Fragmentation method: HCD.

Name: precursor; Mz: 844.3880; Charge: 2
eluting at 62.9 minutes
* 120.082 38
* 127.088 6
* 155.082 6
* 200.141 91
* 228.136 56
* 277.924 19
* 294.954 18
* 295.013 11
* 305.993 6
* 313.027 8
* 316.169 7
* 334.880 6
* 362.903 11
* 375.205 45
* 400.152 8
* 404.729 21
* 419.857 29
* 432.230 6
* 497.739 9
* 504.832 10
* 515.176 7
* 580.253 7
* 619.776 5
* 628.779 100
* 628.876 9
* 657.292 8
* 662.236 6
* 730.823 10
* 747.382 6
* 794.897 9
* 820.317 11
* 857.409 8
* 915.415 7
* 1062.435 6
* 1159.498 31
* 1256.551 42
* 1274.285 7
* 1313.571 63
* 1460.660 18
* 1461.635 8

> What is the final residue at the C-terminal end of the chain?
Residue: aspartate (D).

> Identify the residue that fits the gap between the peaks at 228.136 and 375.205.
The gap is 147.069, which matches phenylalanine (F), residue mass 147.068.

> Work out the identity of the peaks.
{"y3": 400.15, "y4": 515.18, "y7": 820.32, "y9": 1062.44, "y10": 1159.50, "y10 2+": 580.25, "y11": 1256.55, "y11 2+": 628.78, "y12": 1313.57, "y12 2+": 657.29, "y13 2+": 730.82, "b2": 228.14, "b3": 375.21, "b4": 432.23, "y11-H2O 2+": 619.78, "a2": 200.14, "int. GP-CO": 127.09, "int. GP": 155.08, "imm. F": 120.08}

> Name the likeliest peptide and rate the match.
NLFGPPLESAFDHED (prob. 0.99)